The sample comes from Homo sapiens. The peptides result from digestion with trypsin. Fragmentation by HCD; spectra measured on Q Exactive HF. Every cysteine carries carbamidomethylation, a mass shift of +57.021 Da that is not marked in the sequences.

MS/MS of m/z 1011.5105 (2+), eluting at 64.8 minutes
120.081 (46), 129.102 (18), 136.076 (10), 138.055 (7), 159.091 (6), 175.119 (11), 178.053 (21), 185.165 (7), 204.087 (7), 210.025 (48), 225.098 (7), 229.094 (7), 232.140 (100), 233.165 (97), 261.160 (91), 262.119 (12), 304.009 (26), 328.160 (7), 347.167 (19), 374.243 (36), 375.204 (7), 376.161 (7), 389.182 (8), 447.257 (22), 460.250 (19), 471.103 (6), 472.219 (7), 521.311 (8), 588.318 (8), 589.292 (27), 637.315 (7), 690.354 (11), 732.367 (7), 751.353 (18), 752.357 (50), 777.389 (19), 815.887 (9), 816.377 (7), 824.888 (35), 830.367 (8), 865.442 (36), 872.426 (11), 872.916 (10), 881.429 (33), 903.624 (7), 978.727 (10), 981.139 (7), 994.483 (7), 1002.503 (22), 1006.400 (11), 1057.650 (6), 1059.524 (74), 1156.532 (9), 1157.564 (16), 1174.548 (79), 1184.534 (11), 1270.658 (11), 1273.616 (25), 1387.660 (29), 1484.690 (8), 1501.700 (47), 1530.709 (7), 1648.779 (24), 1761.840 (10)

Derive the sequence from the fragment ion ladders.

A precursor at m/z 1011.5105 with charge 2+ means a neutral mass of 2021.006 Da.

For the y series, read from the C-terminus and start from water plus a proton (19.018):
y1 175.119: +156.101 = R
y2 232.140: +57.021 = G
y3 347.167: +115.027 = D
y4 460.250: +113.083 = L/I
y5 589.292: +129.042 = E
y6 752.357: +163.065 = Y
y7 865.442: +113.085 = L/I
y8 1002.503: +137.061 = H
y9 1059.524: +57.021 = G
y10 1174.548: +115.024 = D
y11 1273.616: +99.068 = V
y12 1387.660: +114.044 = N
y13 1501.700: +114.040 = N
y14 1648.779: +147.079 = F
Remaining mass between the last y ion and MH+: 373.23 = a gap (residues unknown)

b ions, from the N-terminus, starting at a proton (1.007):
b2 261.160: +260.153 = perhaps F + L/I (order unknown)
b3 374.243: +113.083 = L/I
b4 521.311: +147.068 = F
b 1157.564: +636.253 = a gap (residues unknown)
b 1270.658: +113.094 = L/I

Combined: [260.153 Da]LFNNVDGHLYELDGR. These steps give only the mass of each gap. L stands for leucine or isoleucine, which have the same mass.

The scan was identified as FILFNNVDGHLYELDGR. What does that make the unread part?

260.153: FI, 260.152 by calculation
Peptide mass: 2021.001 Da (calculated).

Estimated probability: 0.99
Identified fragments: 232.14 -> y(2)+; 233.17 -> a(2)+; 261.16 -> b(2)+; 1174.55 -> y(10)+; 1059.52 -> y(9)+; 752.36 -> y(6)+; 1501.70 -> y(13)+; 120.08 -> F immonium; 374.24 -> b(3)+; 865.44 -> y(7)+; 824.89 -> y(14)++; 881.43 -> y(15)++; 1387.66 -> y(12)+; 589.29 -> y(5)+; 1273.62 -> y(11)+; 1648.78 -> y(14)+; 1002.50 -> y(8)+; 460.25 -> y(4)+; 347.17 -> y(3)+; 751.35 -> y(13)++; 1157.56 -> b(10)+; 262.12 -> internal-FN; 872.43 -> y(15)-H2O++; 175.12 -> y(1)+; 1270.66 -> b(11)+; 872.92 -> y(15)-NH3++; 136.08 -> Y immonium; 1761.84 -> y(15)+; 815.89 -> y(14)-H2O++; 1156.53 -> y(10)-H2O+; 521.31 -> b(4)+; 732.37 -> b(6)-NH3+; 376.16 -> internal-FNN; 229.09 -> internal-NN; 328.16 -> internal-NNV; 375.20 -> internal-LFN; 637.32 -> y(11)++; 816.38 -> y(14)-NH3++